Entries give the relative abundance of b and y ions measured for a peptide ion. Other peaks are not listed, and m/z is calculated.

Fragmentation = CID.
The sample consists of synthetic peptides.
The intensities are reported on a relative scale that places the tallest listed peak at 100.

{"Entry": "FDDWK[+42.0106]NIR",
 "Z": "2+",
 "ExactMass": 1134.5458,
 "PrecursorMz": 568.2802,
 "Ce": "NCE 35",
 "mzs": [175.119, 263.103, 288.203, 378.130, 379.719, 402.246, 437.233, 494.746, 572.352, 734.314, 758.431, 848.357, 873.458, 961.441, 988.485],
 "intensities": [15, 28, 17, 34, 7, 79, 29, 8, 13, 31, 51, 8, 100, 20, 20],
 "annotation": ["y1", "b2", "y2", "b3", "y5^2", "y3", "y6^2", "y7^2", "y4", "b5", "y5", "b6", "y6", "b7", "y7"]}

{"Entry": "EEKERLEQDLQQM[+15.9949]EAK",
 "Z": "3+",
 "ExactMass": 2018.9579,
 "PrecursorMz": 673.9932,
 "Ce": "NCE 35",
 "mzs": [218.150, 259.092, 311.647, 347.193, 375.676, 387.187, 393.211, 432.218, 457.733, 489.732, 494.228, 516.230, 521.762, 553.761, 579.275, 618.282, 622.286, 635.817, 699.847, 750.345, 752.875, 763.876, 785.415, 817.396, 837.394, 863.429, 881.444, 901.915, 914.458, 937.433, 978.456, 1042.516, 1106.515, 1157.543, 1235.557, 1270.627],
 "intensities": [25, 3, 2, 6, 8, 4, 2, 14, 6, 4, 23, 4, 6, 24, 17, 24, 68, 12, 9, 92, 31, 5, 8, 57, 5, 100, 41, 33, 16, 33, 33, 6, 21, 2, 4, 3],
 "annotation": ["y2", "b2", "y5^2", "y3", "y6^2", "b3", "b6^2", "y7^2", "b7^2", "y8^2", "y4", "b4", "b8^2", "y9^2", "b9^2", "y10^2", "y5", "b10^2", "b11^2", "y6", "y12^2", "b12^2", "b6", "y13^2", "b13^2", "y7", "y14^2", "b14^2", "b7", "b15^2", "y8", "b8", "y9", "b9", "y10", "b10"]}

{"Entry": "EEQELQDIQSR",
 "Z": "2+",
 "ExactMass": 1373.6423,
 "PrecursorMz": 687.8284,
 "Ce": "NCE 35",
 "mzs": [259.092, 262.151, 387.151, 390.210, 503.294, 516.194, 558.786, 618.321, 623.307, 629.278, 746.379, 757.336, 859.463, 872.363, 985.447, 988.506, 1113.506, 1116.564, 1200.538],
 "intensities": [3, 27, 4, 87, 28, 8, 25, 100, 1, 25, 93, 16, 39, 9, 21, 26, 11, 5, 4],
 "annotation": ["b2", "y2", "b3", "y3", "y4", "b4", "y9^2", "y5", "y10^2", "b5", "y6", "b6", "y7", "b7", "b8", "y8", "b9", "y9", "b10"]}

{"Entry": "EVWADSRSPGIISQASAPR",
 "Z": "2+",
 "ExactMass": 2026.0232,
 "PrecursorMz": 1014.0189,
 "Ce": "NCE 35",
 "mzs": [501.278, 629.337, 670.376, 699.854, 713.892, 716.369, 771.405, 806.924, 829.453, 844.395, 899.963, 931.427, 942.537, 949.498, 999.558, 1096.611, 1183.643, 1198.585, 1311.669, 1755.866],
 "intensities": [2, 1, 2, 2, 100, 5, 2, 1, 6, 4, 2, 4, 1, 10, 6, 18, 14, 2, 2, 3],
 "annotation": ["y5", "y6", "y13^2", "b13^2", "y14^2", "y7", "y15^2", "y16^2", "y8", "b7", "y17^2", "b8", "y9", "y18^2", "y10", "y11", "y12", "b11", "b12", "b17"]}

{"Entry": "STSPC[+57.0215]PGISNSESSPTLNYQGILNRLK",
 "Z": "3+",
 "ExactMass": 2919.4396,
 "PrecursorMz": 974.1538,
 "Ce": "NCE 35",
 "mzs": [533.202, 765.444, 800.361, 808.960, 852.476, 960.513, 1017.534, 1061.050, 1117.592, 1194.630, 1274.645, 1323.171, 1366.687],
 "intensities": [4, 6, 4, 2, 4, 4, 6, 41, 6, 100, 6, 33, 6],
 "annotation": ["b5", "y13^2", "b8", "y14^2", "y15^2", "y17^2", "y18^2", "y19^2", "y20^2", "y22^2", "y23^2", "y24^2", "y25^2"]}

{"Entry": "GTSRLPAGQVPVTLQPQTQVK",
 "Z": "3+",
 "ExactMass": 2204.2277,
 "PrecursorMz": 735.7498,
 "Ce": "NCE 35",
 "mzs": [350.703, 374.240, 414.732, 434.735, 471.274, 475.287, 484.270, 515.294, 521.798, 532.796, 582.330, 612.346, 619.859, 632.854, 669.393, 683.383, 689.396, 700.399, 740.405, 753.425, 761.933, 828.457, 845.978, 865.981, 868.464, 916.505, 941.541, 967.532, 980.571, 1030.068, 1042.589, 1141.658, 1163.653, 1238.710, 1505.844],
 "intensities": [3, 1, 1, 4, 4, 15, 28, 3, 4, 3, 12, 4, 100, 15, 6, 4, 23, 76, 1, 77, 2, 25, 1, 7, 10, 5, 9, 55, 8, 26, 9, 2, 4, 27, 1],
 "annotation": ["y6^2", "y3", "y7^2", "b9^2", "y8^2", "y4", "b10^2", "b5", "y9^2", "b11^2", "b12^2", "b6", "y11^2", "b13^2", "y12^2", "b7", "b14^2", "y6", "b8", "b15^2", "y14^2", "y7", "y16^2", "b17^2", "b9", "b18^2", "y8", "b10", "y18^2", "b20^2", "y9", "y10", "b12", "y11", "b15"]}

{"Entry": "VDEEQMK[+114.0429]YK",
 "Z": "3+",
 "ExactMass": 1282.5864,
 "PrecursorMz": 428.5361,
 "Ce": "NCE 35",
 "mzs": [147.113, 215.103, 276.661, 310.176, 342.181, 344.145, 406.210, 470.731, 473.188, 487.716, 535.253, 552.314, 569.248, 592.766, 601.246, 683.354, 732.287, 811.413, 940.456],
 "intensities": [8, 34, 8, 90, 16, 11, 9, 9, 18, 10, 50, 67, 4, 100, 35, 29, 9, 4, 1],
 "annotation": ["y1", "b2", "y3^2", "y2", "y4^2", "b3", "y5^2", "y6^2", "b4", "b7^2", "y7^2", "y3", "b8^2", "y8^2", "b5", "y4", "b6", "y5", "y6"]}

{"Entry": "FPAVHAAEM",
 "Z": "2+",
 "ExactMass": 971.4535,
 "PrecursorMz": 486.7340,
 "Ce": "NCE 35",
 "mzs": [150.058, 245.128, 279.101, 312.169, 316.166, 347.687, 350.138, 364.673, 412.208, 413.200, 415.234, 421.175, 552.293, 558.234, 623.330, 657.302, 694.367, 728.340, 823.410, 825.392],
 "intensities": [13, 13, 9, 3, 4, 10, 3, 2, 97, 100, 5, 9, 15, 10, 12, 6, 45, 43, 52, 17],
 "annotation": ["y1", "b2", "y2", "b6^2", "b3", "b7^2", "y3", "y7^2", "b8^2", "y8^2", "b4", "y4", "b5", "y5", "b6", "y6", "b7", "y7", "b8", "y8"]}

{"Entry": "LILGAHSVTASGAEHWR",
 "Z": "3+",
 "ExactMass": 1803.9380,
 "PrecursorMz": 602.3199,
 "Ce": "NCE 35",
 "mzs": [227.175, 346.708, 361.198, 378.183, 421.699, 446.766, 457.217, 498.257, 507.741, 557.275, 627.300, 669.321, 698.337, 704.839, 722.881, 733.350, 755.358, 789.892, 791.477, 842.390, 846.434, 913.427, 963.562, 1014.475],
 "intensities": [5, 1, 3, 3, 4, 2, 2, 4, 2, 2, 4, 11, 2, 3, 3, 33, 7, 100, 21, 4, 3, 2, 1, 2],
 "annotation": ["b2", "b7^2", "y2", "y6^2", "y7^2", "b9^2", "y8^2", "y3", "y9^2", "y10^2", "y4", "y12^2", "y5", "y13^2", "b15^2", "y14^2", "y6", "y15^2", "b8", "y7", "y16^2", "y8", "b10", "y9"]}

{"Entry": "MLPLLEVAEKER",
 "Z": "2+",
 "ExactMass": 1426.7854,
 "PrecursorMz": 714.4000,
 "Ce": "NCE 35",
 "mzs": [245.132, 304.162, 342.185, 432.257, 455.269, 487.269, 543.811, 561.299, 568.353, 592.338, 632.336, 648.880, 697.395, 731.405, 796.464, 860.447, 867.501, 973.531, 996.543, 1086.615, 1183.668, 1253.681],
 "intensities": [2, 2, 4, 9, 4, 5, 3, 5, 4, 100, 10, 6, 13, 9, 3, 16, 2, 11, 3, 2, 14, 2],
 "annotation": ["b2", "y2", "b3", "y3", "b4", "y8^2", "y9^2", "y4", "b5", "y10^2", "y5", "y11^2", "b6", "y6", "b7", "y7", "b8", "y8", "b9", "y9", "y10", "b11"]}